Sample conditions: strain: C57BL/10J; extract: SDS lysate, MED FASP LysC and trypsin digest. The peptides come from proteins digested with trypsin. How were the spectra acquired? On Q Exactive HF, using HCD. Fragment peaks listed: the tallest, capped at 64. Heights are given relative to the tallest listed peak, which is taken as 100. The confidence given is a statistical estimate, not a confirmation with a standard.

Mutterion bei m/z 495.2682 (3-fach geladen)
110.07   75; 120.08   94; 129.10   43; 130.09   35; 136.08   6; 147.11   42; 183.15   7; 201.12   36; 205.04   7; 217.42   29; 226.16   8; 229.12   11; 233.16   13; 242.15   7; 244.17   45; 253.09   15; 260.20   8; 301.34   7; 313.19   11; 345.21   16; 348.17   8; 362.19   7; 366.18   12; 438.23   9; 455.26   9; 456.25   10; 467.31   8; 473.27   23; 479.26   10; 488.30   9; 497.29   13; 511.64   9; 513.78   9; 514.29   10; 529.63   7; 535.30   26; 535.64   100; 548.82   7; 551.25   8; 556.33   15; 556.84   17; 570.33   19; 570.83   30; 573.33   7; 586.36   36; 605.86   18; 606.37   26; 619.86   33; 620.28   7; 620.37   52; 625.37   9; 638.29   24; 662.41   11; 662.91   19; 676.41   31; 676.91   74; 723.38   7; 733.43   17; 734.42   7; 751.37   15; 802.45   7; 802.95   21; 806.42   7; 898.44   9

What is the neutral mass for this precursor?
1482.783 Da. Working: subtract the proton mass 1.00728 from the m/z, then multiply by 3.

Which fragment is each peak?
mz,ion
147.11,y1
244.17,y2
345.21,y3
473.27,y4
586.36,y5
229.12,b2
551.25,b5
638.29,b6
751.37,b7
898.44,b8
129.10,y1-H2O
130.09,y1-NH3
226.16,y2-H2O
455.26,y4-H2O
456.25,y4-NH3
620.28,b6-H2O
201.12,a2
723.38,a7
110.07,imm. H
120.08,imm. F

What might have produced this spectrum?
DLQHGSLFLQTPK (high)

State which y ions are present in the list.
y1, y2, y3, y4 and y5.